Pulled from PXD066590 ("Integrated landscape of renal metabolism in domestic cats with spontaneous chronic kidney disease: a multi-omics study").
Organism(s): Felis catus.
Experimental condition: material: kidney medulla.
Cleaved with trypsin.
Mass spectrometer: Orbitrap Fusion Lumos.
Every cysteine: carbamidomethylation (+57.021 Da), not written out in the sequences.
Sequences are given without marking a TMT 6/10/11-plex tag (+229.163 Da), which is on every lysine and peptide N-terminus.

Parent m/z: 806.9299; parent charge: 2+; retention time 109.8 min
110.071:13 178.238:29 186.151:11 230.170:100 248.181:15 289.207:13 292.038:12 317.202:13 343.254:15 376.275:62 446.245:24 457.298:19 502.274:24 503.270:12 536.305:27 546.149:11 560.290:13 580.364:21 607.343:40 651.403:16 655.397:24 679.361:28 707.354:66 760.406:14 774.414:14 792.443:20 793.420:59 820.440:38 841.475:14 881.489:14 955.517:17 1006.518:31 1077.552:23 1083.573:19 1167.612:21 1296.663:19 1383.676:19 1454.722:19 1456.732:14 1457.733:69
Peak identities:
mz,ion
230.170,whole tag
289.207,a(1)
317.202,b(1)
376.275,y(1)
446.245,b(2)
503.270,b(3)
536.305,y(2)
560.290,b(4)
607.343,y(3)
679.361,a(5)
707.354,b(5)
792.443,a(6)
793.420,y(4)
820.440,b(6)
1006.518,b(7)
1077.552,b(8)
1167.612,y(8)
1296.663,y(9)
What it could be:
- SEGGFIWACK (99%)
Modified residues: only the fixed ones
Formula: C68[13C]8H115N15[15N]2O19S
Theoretical neutral mass: 1611.8485 Da
Share of listed intensity explained: 59%
Protein match: Isocitrate dehydrogenase [NADP] (IDH1, A0ABI7YFB6)
Neutral mass: 1611.845 Da